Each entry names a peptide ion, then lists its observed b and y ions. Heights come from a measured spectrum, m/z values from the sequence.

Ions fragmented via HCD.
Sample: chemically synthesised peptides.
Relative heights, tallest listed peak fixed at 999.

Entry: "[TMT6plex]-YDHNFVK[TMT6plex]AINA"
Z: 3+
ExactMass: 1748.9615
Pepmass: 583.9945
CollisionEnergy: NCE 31
Mz: [204.098, 317.182, 323.163, 380.185, 453.719, 503.253, 508.260, 645.319, 681.882, 717.401, 745.477, 759.362, 773.943, 844.545, 991.614]
int: [97, 14, 236, 999, 638, 153, 166, 222, 208, 180, 250, 42, 55, 111, 55]
assignment: ["y2", "y3", "b3^2", "b4^2", "b5^2", "b6^2", "b2", "b3", "b7^2", "b8^2", "y5", "b4", "b9^2", "y6", "y7"]

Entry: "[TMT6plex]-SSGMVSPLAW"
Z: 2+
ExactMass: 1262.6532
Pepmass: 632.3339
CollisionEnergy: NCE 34
Mz: [205.097, 276.134, 461.256, 486.271, 573.303, 592.296, 691.365, 778.397, 875.449, 988.534, 1059.571]
int: [450, 370, 70, 140, 70, 390, 500, 999, 30, 350, 190]
assignment: ["y1", "y2", "b3", "y4", "y5", "b4", "b5", "b6", "b7", "b8", "b9"]

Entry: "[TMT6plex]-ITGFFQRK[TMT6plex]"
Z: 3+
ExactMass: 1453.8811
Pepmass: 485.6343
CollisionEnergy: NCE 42
Mz: [266.692, 330.721, 343.254, 376.276, 404.256, 444.302, 501.323, 506.301, 532.377, 540.314, 556.824, 648.392, 660.435, 795.460, 807.504, 923.519, 1011.594, 1112.641]
int: [40, 20, 390, 879, 30, 250, 999, 90, 30, 40, 270, 709, 20, 130, 20, 80, 40, 90]
assignment: ["y2^2", "y3^2", "b1", "y1", "y4^2", "b2", "b3", "y6^2", "y2", "b7^2", "y7^2", "b4", "y3", "b5", "y4", "b6", "y6", "y7"]

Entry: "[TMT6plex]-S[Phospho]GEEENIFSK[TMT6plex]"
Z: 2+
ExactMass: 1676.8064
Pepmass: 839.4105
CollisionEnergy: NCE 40
Mz: [376.276, 397.169, 463.308, 583.233, 610.376, 712.275, 723.460, 837.503, 955.361, 966.546, 1095.588, 1281.652]
int: [999, 140, 819, 70, 799, 40, 190, 230, 70, 80, 70, 50]
assignment: ["y1", "b1", "y2", "b3", "y3", "b4", "y4", "y5", "b6", "y6", "y7", "y9"]

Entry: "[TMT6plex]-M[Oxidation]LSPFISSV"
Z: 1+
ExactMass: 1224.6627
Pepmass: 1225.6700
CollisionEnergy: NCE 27
Mz: [377.206, 405.234, 490.290, 577.322, 649.356, 736.388, 821.443, 849.472, 934.527, 1021.559, 1108.591]
int: [210, 10, 290, 999, 260, 70, 340, 30, 679, 290, 150]
assignment: ["b1", "y4", "b2", "b3", "y6", "y7", "b5", "y8", "b6", "b7", "b8"]

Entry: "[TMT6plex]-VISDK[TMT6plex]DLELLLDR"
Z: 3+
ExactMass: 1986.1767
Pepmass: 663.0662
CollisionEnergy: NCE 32
Mz: [175.119, 558.837, 644.382, 672.408, 679.900, 736.442, 792.984, 829.980, 871.525, 907.040]
int: [599, 599, 400, 599, 400, 400, 400, 400, 200, 999]
assignment: ["y1", "b6^2", "b4", "y9^2", "b8^2", "b9^2", "b10^2", "y12^2", "y7", "b12^2"]